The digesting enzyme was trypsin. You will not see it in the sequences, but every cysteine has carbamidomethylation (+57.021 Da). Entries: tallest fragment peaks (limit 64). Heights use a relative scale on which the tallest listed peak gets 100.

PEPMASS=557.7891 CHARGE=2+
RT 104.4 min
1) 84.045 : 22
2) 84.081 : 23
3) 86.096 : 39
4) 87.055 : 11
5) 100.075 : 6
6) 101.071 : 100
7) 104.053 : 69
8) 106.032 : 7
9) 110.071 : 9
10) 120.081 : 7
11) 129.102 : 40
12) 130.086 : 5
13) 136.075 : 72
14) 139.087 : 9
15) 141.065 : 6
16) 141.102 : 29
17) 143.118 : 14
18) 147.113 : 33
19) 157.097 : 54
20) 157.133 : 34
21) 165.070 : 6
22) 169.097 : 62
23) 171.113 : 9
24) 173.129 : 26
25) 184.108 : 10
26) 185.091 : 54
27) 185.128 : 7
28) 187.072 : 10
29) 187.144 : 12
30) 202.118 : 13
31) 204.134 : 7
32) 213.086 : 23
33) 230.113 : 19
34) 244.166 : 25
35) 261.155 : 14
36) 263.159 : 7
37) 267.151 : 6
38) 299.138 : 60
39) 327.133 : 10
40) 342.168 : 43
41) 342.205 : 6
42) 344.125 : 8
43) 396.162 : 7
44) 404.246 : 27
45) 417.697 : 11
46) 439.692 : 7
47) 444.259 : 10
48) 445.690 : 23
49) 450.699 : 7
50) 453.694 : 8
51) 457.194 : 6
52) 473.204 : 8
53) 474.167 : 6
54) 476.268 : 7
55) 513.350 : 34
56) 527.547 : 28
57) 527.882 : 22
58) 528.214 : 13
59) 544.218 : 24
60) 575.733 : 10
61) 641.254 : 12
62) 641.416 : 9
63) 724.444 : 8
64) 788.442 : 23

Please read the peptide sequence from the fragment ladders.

Precursor m/z = 557.7891, charge = 2+, neutral mass = 1113.564 Da.

Reading the y ions from the C-terminus, with water plus a proton (19.018) as the start:
y1 147.113: +128.095 = K
y 513.350: +366.237 = an unresolved gap
y 641.416: +128.066 = Q
y 788.442: +147.026 = M(+15.99)
Remainder from the last y ion to MH+: 326.13 = possibly Y + Y

Stepping through the b ions from the N-terminus, beginning from a proton (1.007):
b2 327.133: +326.126 = possibly Y + Y
b3 474.167: +147.034 = M(+15.99)

Putting the steps together: <326.126>M(+15.99)Q<366.237>K. This is not a full sequence.

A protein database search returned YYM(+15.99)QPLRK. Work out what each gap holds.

YY weighs 326.127, for the gap of 326.126.
PLR weighs 366.238, for the gap of 366.237.
The whole peptide comes to 1113.564 Da, against 1113.564 measured.

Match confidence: 95%
Fragment ions:
84.045 imm(Q-17)
84.081 imm(K-17)
86.096 imm(L/I)
101.071 imm(Q)
104.053 imm(M)
129.102 y1-18
130.086 y1-17
136.075 imm(Y)
147.113 y1
299.138 a2
327.133 b2
474.167 b3
513.350 y4
641.416 y5
724.444 y6-64
788.442 y6